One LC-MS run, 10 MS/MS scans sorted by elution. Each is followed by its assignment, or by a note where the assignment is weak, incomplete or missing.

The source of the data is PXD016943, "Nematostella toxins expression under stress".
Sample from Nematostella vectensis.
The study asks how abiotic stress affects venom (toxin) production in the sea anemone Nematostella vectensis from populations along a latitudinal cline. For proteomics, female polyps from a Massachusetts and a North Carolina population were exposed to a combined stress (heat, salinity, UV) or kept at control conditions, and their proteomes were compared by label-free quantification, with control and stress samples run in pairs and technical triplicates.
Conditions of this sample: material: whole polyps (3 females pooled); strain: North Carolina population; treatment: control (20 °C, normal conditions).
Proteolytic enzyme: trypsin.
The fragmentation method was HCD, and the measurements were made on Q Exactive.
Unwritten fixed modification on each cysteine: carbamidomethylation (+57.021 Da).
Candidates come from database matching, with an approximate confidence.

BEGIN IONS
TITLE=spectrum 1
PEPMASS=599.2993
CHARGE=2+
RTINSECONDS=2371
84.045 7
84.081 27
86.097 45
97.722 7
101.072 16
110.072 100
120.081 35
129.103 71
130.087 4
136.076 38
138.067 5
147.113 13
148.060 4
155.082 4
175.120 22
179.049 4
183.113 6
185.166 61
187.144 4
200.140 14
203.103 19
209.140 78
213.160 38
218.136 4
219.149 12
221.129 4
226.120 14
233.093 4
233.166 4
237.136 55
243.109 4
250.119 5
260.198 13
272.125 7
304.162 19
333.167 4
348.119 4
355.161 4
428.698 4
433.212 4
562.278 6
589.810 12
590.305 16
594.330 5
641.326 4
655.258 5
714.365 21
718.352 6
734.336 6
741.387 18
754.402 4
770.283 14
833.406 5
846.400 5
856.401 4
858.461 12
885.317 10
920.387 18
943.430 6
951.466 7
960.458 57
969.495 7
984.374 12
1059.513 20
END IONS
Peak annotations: 175.120 -> y1 | 304.162 -> y2 | 433.212 -> y3 | 718.352 -> y5 | 846.400 -> y6 | 960.458 -> y7 | 1059.513 -> y8 | 237.136 -> b2 | 333.167 -> b5(2+) | 943.430 -> y7-NH3 | 209.140 -> a2 | 84.045 -> E-H2O immonium | 101.072 -> Q immonium | 110.072 -> H immonium
ID: HVNQWVEER isolated at M+1
Assignment confidence: high
Other candidates: nothing close
Bond coverage: 8 of 8; Protein: Serpin domain-containing protein (NEMVEDRAFT_v1g122048, A7SKW7); Neutral mass: 1196.584 Da (M+1 peak); Residues the ladder does not order: none

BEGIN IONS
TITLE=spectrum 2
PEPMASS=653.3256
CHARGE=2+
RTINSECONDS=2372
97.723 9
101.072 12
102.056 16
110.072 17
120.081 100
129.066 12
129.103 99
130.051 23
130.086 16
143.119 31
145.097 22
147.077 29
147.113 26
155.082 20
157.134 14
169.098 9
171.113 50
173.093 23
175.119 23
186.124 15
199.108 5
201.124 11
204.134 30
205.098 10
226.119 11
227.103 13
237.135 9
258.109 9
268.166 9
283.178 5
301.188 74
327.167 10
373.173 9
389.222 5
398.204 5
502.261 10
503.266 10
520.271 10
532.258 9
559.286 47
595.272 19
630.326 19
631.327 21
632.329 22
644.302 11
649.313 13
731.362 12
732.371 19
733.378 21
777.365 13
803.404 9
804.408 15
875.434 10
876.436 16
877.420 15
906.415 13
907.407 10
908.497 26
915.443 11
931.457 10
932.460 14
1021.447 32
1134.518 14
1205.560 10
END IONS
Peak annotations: 147.113 -> y1 | 204.134 -> y2 | 520.271 -> y5 | 649.313 -> y6 | 777.365 -> y7 | 906.415 -> y8 | 1021.447 -> y9 | 1134.518 -> y10 | 1205.560 -> y11 | 171.113 -> b2 | 129.103 -> y1-H2O | 130.086 -> y1-NH3 | 186.124 -> y2-H2O | 502.261 -> y5-H2O | 143.119 -> a2 | 644.302 -> parent-NH3(2+) | 101.072 -> Q immonium | 102.056 -> E immonium | 503.266 -> y5-H2O isotope
ID: VALDEQENTTGK isolated at M+1
Assignment confidence: high
Other candidates: nothing close
Bond coverage: 9 of 11; Protein: HMG box domain-containing protein (NEMVEDRAFT_v1g247202, A7SSV1); Neutral mass: 1304.637 Da (M+1 peak); Residues the ladder does not order: N8-T10

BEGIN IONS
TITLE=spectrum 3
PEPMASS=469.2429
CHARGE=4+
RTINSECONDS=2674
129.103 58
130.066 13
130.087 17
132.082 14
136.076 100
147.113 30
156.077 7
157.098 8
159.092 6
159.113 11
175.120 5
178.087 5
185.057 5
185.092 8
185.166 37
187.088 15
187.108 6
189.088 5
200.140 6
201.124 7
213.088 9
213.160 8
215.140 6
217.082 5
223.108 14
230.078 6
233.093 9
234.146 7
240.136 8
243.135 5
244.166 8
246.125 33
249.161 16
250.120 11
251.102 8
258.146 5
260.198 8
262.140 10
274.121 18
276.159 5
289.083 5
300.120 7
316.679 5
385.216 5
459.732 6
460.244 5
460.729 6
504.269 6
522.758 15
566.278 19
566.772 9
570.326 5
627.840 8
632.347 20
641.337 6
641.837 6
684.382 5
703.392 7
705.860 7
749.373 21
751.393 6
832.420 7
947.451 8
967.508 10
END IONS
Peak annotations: 147.113 -> y1 | 260.198 -> y2 | 967.508 -> y8 | 641.337 -> y11(2+) | 705.860 -> y12(2+) | 749.373 -> y13(2+) | 213.160 -> b2 | 129.103 -> y1-H2O | 130.087 -> y1-NH3 | 185.166 -> a2 | 136.076 -> Y immonium | 641.837 -> y11(2+) isotope
ID: VLYSEGEKPDHCVVIK isolated at M+1
Assignment confidence: medium
Other candidates: nothing close
Neutral mass: 1872.942 Da (M+1 peak)

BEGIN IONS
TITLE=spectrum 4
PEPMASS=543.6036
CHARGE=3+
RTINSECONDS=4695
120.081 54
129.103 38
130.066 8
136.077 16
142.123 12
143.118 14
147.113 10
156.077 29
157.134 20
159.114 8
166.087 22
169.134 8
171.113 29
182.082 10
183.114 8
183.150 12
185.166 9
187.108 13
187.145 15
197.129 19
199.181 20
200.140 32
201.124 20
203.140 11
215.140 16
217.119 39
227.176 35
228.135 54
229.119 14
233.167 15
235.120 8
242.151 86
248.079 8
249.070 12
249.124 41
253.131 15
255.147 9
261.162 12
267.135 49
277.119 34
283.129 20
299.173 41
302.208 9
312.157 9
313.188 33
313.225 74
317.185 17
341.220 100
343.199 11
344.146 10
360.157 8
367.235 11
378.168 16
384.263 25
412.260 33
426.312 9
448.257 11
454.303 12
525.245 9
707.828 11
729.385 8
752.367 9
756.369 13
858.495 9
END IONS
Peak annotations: 156.077 -> y1 | 253.131 -> y2 | 756.369 -> y6 | 707.828 -> y12(2+) | 215.140 -> b2 | 235.120 -> y2-H2O | 197.129 -> b2-H2O | 312.157 -> b3-H2O | 187.145 -> a2 | 136.077 -> Y immonium
ID: LTDIDVTDPDKYPH
Assignment confidence: medium
Other candidates: nothing close
Neutral mass: 1627.789 Da

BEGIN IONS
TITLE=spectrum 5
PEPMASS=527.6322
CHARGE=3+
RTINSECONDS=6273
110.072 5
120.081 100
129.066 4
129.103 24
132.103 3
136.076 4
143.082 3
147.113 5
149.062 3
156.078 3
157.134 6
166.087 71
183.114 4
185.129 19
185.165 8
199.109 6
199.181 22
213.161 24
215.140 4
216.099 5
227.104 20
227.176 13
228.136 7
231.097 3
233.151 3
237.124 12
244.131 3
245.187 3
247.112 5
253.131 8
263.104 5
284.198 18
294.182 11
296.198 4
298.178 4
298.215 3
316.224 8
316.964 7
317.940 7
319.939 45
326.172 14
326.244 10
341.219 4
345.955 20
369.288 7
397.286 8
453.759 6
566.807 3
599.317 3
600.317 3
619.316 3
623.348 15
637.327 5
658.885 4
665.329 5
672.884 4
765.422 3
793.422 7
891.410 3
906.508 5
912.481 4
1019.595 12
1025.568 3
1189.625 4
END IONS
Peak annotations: 166.087 -> y1 | 237.124 -> y2 | 227.176 -> b2 | 906.508 -> b8 | 453.759 -> b8(2+) | 1019.595 -> b9 | 623.348 -> b11(2+) | 672.884 -> b12(2+) | 199.181 -> a2 | 326.172 -> internal PEV | 110.072 -> H immonium | 120.081 -> F immonium
ID: ILKGELDHLPEVAF
Assignment confidence: medium
Other candidates: nothing close
Neutral mass: 1579.875 Da

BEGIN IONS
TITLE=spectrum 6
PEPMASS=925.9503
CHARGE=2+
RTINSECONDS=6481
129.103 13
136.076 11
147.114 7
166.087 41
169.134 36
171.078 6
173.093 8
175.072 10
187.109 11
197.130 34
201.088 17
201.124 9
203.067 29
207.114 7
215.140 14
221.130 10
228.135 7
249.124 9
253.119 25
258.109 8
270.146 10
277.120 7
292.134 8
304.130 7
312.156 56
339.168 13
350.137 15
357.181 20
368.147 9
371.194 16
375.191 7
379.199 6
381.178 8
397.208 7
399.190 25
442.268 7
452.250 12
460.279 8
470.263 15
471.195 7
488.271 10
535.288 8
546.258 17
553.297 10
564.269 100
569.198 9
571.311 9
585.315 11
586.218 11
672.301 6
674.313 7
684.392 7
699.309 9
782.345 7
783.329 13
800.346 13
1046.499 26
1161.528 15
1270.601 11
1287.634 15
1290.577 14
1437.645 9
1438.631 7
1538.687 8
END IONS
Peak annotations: 166.087 -> y1 | 253.119 -> y2 | 368.147 -> y3 | 564.269 -> y5 | 187.109 -> b2 | 375.191 -> b4 | 488.271 -> b5 | 1287.634 -> b13 | 350.137 -> y3-H2O | 546.258 -> y5-H2O | 674.313 -> y6-H2O | 270.146 -> b3-H2O | 357.181 -> b4-H2O | 470.263 -> b5-H2O | 571.311 -> b6-H2O | 684.392 -> b7-H2O | 1270.601 -> b13-NH3 | 460.279 -> a5 | 312.156 -> internal PVD | 399.190 -> internal PVDS
ID: VSTSITLDNGGNQPVDSF
Assignment confidence: fairly high
Other candidates: nothing close
Bond coverage: 7 of 17; Protein: Dolichyl-diphosphooligosaccharide--protein glycosyltransferase subunit 1 (NEMVEDRAFT_v1g241029, A7RVR9); Neutral mass: 1849.886 Da; Residues the ladder does not order: V1-S2, T3-S4, T6-Q13, P14-V15

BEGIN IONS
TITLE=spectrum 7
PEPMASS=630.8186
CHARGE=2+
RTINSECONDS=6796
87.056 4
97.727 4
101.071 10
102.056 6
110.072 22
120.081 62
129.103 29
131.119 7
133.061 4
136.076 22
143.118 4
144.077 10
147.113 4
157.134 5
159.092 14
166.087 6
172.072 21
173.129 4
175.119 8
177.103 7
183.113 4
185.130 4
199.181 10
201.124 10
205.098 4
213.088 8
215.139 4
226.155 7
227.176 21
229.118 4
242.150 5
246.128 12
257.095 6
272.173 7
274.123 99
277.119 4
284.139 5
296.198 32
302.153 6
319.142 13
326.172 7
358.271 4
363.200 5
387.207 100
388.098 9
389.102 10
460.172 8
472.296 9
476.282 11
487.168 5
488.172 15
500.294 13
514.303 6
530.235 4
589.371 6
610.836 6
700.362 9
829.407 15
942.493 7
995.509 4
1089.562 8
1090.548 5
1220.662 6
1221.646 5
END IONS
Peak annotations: 175.119 -> y1 | 272.173 -> y2 | 514.303 -> y4 | 700.362 -> y6 | 829.407 -> y7 | 942.493 -> y8 | 1089.562 -> y9 | 172.072 -> b1 | 319.142 -> b2 | 144.077 -> a1 | 101.071 -> Q immonium | 102.056 -> E immonium | 120.081 -> F immonium
ID: (+43.01)-QFLEADELPR
Assignment confidence: medium
Other candidates: nothing close
Neutral mass: 1259.623 Da

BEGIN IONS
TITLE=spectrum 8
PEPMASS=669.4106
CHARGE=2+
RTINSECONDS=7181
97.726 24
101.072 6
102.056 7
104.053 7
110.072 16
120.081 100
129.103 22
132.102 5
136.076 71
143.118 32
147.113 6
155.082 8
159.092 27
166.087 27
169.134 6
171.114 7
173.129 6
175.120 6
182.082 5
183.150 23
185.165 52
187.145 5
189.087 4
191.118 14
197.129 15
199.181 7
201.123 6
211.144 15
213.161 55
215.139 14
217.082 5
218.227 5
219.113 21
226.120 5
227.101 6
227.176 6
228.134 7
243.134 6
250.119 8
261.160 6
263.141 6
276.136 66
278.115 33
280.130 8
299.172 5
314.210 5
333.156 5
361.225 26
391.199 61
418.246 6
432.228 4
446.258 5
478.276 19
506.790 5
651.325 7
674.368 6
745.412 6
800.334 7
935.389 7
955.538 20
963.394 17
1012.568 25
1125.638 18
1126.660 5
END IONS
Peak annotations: 147.113 -> y1 | 446.258 -> y4 | 674.368 -> y6 | 745.412 -> y7 | 955.538 -> y9 | 478.276 -> y9(2+) | 1012.568 -> y10 | 506.790 -> y10(2+) | 1125.638 -> y11 | 213.161 -> b2 | 129.103 -> y1-H2O | 185.165 -> a2
ID: VLLGPLADIAIDK
Assignment confidence: high
Other candidates: nothing close
Bond coverage: 7 of 12; Protein: Tight junction protein ZO-1 (NEMVEDRAFT_v1g242549, A7S398); Neutral mass: 1336.807 Da; Residues the ladder does not order: V1-L2, P5-L6, D8-I9, A10-D12

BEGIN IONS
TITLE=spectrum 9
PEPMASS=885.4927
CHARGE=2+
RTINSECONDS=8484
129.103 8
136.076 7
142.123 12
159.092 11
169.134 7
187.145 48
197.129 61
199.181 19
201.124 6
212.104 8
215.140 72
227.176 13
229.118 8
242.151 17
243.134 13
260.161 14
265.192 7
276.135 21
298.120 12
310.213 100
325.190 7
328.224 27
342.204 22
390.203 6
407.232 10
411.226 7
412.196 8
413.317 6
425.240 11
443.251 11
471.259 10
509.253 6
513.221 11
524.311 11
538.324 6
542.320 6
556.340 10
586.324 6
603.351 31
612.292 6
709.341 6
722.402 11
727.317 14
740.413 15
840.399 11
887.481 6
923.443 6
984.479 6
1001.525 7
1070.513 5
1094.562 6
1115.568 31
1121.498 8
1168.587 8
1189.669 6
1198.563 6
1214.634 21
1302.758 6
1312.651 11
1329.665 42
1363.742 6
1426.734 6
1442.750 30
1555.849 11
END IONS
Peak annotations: 260.161 -> y2 | 407.232 -> y3 | 603.351 -> y5 | 740.413 -> y6 | 887.481 -> y7 | 1001.525 -> y8 | 1115.568 -> y9 | 1214.634 -> y10 | 1329.665 -> y11 | 1442.750 -> y12 | 1555.849 -> y13 | 215.140 -> b2 | 328.224 -> b3 | 556.340 -> b5 | 1363.742 -> b12 | 242.151 -> y2-H2O | 243.134 -> y2-NH3 | 390.203 -> y3-NH3 | 586.324 -> y5-NH3 | 1312.651 -> y11-NH3 | 197.129 -> b2-H2O | 310.213 -> b3-H2O | 538.324 -> b5-H2O | 187.145 -> a2 | 199.181 -> internal IL-CO | 201.124 -> internal LD-CO | 227.176 -> internal IL | 229.118 -> internal LD | 276.135 -> internal FQ | 342.204 -> internal ILD | 443.251 -> internal TILD | 513.221 -> internal NNFH
ID: ITILDVNNFHPVFQL
Assignment confidence: high
Other candidates: nothing close
Bond coverage: 11 of 14; Neutral mass: 1768.971 Da; Residues the ladder does not order: I1-T2, P11-V12, Q14-L15

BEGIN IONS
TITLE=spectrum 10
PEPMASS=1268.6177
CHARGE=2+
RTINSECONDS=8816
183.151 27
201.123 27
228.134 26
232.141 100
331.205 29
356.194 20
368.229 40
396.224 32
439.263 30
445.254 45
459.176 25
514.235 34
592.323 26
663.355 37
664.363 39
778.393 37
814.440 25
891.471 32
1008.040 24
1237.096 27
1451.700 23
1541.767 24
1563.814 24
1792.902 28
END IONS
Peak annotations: 232.141 -> y2 | 331.205 -> y3 | 445.254 -> y4 | 592.323 -> y5 | 663.355 -> y6 | 778.393 -> y7 | 891.471 -> y8 | 1792.902 -> y16 | 396.224 -> b5 | 368.229 -> a5 | 664.363 -> y6 isotope
ID: AGGPIAEM(+15.99)LDN(+0.98)TSQEILDAFNVGR isolated at M+1
Assignment confidence: medium
Other candidates: AGGPIAEM(+15.99)LDNTSQ(+0.98)EILDAFNVGR isolated at M+1 - very low
Protein: ATP synthase subunit b (NEMVEDRAFT_v1g203782, A7RXX3); Neutral mass: 2535.221 Da (M+1 peak)